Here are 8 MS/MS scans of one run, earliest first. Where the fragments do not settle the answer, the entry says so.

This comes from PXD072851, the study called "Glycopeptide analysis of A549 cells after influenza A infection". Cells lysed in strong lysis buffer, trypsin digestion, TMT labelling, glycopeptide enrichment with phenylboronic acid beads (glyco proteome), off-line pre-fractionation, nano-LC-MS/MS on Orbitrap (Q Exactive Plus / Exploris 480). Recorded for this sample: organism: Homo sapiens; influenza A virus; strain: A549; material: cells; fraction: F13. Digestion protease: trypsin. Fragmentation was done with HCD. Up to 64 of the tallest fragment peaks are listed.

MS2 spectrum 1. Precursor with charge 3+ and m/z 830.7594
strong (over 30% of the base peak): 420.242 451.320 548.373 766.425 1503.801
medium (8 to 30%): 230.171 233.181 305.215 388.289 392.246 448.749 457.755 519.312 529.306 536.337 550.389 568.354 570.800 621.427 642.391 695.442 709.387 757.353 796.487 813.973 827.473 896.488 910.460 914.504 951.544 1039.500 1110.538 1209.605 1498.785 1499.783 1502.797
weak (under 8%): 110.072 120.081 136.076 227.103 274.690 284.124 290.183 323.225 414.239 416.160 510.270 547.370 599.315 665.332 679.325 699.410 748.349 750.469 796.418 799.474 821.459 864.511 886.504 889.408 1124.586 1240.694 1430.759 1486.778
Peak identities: -
Top hit: none found

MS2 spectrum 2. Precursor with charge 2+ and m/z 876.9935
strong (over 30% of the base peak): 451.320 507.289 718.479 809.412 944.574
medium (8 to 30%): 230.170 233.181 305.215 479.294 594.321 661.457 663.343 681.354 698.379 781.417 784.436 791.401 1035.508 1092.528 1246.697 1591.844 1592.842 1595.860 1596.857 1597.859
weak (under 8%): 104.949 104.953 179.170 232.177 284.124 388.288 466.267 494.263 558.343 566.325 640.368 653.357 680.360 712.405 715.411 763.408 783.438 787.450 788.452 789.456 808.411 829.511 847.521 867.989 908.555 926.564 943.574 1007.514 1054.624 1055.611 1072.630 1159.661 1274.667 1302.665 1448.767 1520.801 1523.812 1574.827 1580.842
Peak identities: -
Top hit: no reliable match

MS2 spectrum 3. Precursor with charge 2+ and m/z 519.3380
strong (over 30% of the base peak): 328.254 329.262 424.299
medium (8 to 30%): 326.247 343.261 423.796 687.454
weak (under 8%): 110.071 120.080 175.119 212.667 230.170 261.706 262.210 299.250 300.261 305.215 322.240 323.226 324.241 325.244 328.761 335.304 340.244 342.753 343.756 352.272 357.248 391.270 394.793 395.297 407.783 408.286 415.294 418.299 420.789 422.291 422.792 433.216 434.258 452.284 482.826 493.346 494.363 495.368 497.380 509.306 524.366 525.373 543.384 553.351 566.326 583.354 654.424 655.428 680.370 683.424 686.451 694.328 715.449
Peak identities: -
Top hit: no reliable match

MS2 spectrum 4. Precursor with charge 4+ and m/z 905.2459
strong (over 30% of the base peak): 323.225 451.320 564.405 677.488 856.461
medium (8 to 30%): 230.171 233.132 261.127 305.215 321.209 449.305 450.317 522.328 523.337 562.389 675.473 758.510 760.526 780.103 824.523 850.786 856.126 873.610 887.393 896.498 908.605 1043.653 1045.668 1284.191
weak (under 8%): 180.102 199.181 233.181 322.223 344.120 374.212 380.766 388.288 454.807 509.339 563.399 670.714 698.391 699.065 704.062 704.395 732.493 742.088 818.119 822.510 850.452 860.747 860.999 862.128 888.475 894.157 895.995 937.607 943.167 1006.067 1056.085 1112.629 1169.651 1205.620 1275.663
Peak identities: -
Top hit: no reliable match

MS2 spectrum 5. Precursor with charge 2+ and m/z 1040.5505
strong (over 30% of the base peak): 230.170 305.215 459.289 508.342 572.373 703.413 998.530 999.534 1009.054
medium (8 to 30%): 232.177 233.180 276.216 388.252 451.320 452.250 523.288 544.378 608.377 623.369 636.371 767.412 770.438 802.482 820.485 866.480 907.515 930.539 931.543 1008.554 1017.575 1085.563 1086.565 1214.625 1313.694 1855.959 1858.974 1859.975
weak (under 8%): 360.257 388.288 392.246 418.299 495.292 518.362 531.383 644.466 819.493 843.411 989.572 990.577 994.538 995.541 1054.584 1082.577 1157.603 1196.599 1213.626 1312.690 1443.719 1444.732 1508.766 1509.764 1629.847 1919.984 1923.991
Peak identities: -
Top hit: unassigned

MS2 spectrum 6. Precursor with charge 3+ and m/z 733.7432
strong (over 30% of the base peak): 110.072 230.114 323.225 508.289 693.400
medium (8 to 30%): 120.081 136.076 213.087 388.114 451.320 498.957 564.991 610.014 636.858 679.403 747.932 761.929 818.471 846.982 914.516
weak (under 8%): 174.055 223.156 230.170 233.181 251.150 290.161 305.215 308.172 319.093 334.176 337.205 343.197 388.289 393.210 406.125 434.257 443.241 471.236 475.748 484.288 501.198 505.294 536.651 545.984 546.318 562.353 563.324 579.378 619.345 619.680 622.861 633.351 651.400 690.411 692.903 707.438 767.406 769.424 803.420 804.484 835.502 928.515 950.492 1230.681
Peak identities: -
Top hit: unassigned

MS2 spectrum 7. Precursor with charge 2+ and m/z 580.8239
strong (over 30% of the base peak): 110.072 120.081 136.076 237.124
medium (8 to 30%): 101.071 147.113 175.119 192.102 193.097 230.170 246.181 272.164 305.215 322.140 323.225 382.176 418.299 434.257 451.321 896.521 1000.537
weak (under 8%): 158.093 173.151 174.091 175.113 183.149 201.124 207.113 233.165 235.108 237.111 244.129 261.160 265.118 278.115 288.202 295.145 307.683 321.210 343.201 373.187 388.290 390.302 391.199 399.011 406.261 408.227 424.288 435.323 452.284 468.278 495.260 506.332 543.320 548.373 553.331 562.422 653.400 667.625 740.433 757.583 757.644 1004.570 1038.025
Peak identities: -
Top hit: not identified

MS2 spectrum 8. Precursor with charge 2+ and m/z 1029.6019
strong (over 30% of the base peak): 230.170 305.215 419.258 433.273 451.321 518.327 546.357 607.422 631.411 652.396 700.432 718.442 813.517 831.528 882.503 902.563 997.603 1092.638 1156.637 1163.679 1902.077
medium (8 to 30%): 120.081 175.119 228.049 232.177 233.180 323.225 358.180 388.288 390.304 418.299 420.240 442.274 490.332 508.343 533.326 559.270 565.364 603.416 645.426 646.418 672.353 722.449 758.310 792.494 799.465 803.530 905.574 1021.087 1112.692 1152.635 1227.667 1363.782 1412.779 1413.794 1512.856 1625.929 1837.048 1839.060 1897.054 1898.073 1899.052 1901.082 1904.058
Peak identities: 451.321 y1 +K[TMTpro], 565.364 y2 +N, 652.396 y3 +S, 799.465 y4 +F, 1156.637 y7 +PIM[Oxidation], 1227.667 y8 +A, 419.258 b1 +[TMTpro]-N, 518.327 b2 +V, 631.411 b3 +L, 718.442 b4 +S, 831.528 b5 +I, 902.563 b6 +A, 1112.692 b8 +PI, 882.503 y5-CH4SO, 1092.638 y7-CH4SO, 1163.679 y8-CH4SO, 700.432 b4-H2O, 813.517 b5-H2O, 490.332 a2, 603.416 a3, 803.530 a5, 997.603 prec-CH4SO++, 1021.087 prec-NH3++, 358.180 internal PIM[Oxidation], 120.081 imm(F), 305.215 whole tag
Top hit: [TMTpro]-NVLSIAPIM[Oxidation]FSNK[TMTpro]
Reliability: 50%
Alternatives: [TMTpro]-NVLSIAPLM[Oxidation]FSNK[TMTpro] - 50%